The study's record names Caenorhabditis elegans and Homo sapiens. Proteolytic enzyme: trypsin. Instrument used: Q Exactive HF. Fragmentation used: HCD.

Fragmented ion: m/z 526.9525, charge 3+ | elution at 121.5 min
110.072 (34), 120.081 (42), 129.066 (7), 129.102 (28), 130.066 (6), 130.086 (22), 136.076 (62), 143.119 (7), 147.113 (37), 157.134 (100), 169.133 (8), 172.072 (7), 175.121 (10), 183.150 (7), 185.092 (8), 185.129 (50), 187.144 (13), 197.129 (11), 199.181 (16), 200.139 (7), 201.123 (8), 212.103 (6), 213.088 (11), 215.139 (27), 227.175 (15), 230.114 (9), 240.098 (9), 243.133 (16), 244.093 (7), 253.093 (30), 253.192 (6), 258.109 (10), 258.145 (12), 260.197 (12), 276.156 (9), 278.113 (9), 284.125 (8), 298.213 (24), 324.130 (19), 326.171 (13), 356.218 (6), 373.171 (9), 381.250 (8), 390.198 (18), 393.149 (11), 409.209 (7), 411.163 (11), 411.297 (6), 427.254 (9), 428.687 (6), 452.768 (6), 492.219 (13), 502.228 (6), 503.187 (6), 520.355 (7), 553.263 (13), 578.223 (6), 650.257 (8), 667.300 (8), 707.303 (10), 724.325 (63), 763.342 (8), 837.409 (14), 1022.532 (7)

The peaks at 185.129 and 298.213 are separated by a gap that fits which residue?
The step is 113.084; leucine or isoleucine (L/I) has residue mass 113.084 and matches it.

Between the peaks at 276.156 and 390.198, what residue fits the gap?
With a residue mass of 114.043, asparagine (N) matches the gap of 114.042.

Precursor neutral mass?
The expression (m/z − 1.00728) × 3 evaluates to 1577.836 Da.

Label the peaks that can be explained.
147.113 → y1+
276.156 → y2+
390.198 → y3+
553.263 → y4+
667.300 → y5+
724.325 → y6+
837.409 → y7+
185.129 → b2+
298.213 → b3+
411.297 → b4+
129.102 → y1-H2O+
130.086 → y1-NH3+
258.145 → y2-H2O+
130.066 → y2-NH3++
373.171 → y3-NH3+
707.303 → y6-NH3+
157.134 → a2+
172.072 → GN internal
187.144 → TI-CO internal
197.129 → TI-H2O internal
199.181 → IL-CO internal
215.139 → TI internal
227.175 → IL internal
243.133 → LE internal
244.093 → NE internal
278.113 → NY internal
356.218 → ILE internal
427.254 → AILE internal
136.076 → immonium Y

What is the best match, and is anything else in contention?
LAILETTIGNYNEK - almost certain

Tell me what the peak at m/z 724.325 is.
That's y6+ at m/z 724.325, in other words the last 6 residues (GNYNEK), charge 1+.

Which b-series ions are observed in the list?
b2, b3 and b4.

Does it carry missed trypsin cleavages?
None present.

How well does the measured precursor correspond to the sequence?
The calculated value is m/z 526.9506, and the resulting error is +3.5 ppm.